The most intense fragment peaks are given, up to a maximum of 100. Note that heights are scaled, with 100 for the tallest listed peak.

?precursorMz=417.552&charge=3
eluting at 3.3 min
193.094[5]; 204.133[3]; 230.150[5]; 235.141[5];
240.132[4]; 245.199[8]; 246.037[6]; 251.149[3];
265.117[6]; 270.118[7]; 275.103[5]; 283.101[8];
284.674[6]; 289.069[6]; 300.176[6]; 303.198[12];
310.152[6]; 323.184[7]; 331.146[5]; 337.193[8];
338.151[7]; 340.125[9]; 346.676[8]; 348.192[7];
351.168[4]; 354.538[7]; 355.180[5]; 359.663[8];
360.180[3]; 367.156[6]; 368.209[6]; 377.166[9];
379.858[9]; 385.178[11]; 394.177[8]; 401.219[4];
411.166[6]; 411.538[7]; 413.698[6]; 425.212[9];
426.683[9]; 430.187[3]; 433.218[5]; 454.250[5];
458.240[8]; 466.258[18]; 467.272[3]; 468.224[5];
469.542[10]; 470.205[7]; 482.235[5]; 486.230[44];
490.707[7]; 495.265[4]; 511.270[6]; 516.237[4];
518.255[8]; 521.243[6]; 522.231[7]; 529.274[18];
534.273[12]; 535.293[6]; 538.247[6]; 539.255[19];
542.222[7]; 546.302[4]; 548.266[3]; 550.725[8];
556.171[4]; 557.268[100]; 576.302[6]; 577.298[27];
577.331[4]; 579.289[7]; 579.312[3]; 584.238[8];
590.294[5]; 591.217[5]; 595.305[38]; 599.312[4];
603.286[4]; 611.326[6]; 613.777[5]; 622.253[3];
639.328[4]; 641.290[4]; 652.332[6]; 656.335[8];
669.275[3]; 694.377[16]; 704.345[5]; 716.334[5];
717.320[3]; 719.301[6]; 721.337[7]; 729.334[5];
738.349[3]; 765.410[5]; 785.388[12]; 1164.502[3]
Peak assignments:
y_2: 204.133
a_2: 230.150
b_2-H2O: 240.132
y_3: 303.198
y_4: 466.258
b_6-H2O: 468.224
b_6: 486.230
a_7: 529.274
b_7-H2O: 539.255
b_7: 557.268
y_5-H2O: 577.298
y_5: 595.305
b_8: 656.335
y_6: 694.377
y_7: 765.410
b_9: 785.388
Putative IDs:
1. KEGGGGAVEYVGK (prob. 99%)
Calculated monoisotopic mass: 1249.6303 Da | Share of listed intensity explained: 40% | Cleavages seen: 6 of 12 | Taxon: Chaetomium globosum | Neutral mass: 1249.634 Da

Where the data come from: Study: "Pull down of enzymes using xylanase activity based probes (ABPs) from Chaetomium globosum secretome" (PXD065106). Derived from Chaetomium globosum. Sample conditions: material: secretome; medium: Mandels medium with 10 g/L arabinoxylan; extract: streptavidin bead pull-down, tryptic digest. Proteolysis was carried out with trypsin. MS/MS acquired on timsTOF HT.